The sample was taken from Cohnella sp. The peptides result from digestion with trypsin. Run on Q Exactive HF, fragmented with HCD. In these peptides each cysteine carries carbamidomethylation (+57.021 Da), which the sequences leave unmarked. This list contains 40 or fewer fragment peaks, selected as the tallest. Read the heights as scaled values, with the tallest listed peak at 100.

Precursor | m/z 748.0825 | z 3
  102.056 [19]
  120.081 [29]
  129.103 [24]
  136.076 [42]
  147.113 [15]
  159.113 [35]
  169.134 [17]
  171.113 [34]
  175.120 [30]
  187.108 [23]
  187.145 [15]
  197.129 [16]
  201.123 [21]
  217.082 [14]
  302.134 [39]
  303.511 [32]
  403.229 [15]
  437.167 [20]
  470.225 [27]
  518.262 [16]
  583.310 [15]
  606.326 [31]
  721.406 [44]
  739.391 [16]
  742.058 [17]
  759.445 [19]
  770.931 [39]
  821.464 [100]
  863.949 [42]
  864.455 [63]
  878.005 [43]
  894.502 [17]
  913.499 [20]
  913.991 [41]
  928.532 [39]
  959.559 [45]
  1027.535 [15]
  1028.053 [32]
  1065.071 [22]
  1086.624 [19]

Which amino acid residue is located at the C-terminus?
Arginine, written R.

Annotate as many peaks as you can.
- 175.120: y1
- 403.229: y3
- 518.262: y4
- 759.445: y6
- 1086.624: y9
- 721.406: y12(2+)
- 770.931: y13(2+)
- 821.464: y14(2+)
- 878.005: y15(2+)
- 928.532: y16(2+)
- 1065.071: y19(2+)
- 171.113: b2
- 1028.053: y18-NH3(2+)
- 470.225: b5-H2O
- 583.310: b6-H2O
- 201.123: int TV
- 217.082: int SE
- 102.056: imm. E

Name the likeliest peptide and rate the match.
LGSETITVQNLEVVKIDVER (prob. 0.99)

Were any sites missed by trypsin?
Yes; the enzyme missed 1, after K15.

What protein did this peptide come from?
Large ribosomal subunit protein uL3 (rplC, A0ABT6TAM5, Cohnella hashimotonis), residues 162 to 181.

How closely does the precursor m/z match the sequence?
The m/z calculates to 748.0812, so the error is +1.8 ppm.

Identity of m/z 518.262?
m/z 518.262 is y4: the last 4 residues (DVER), charge 1+.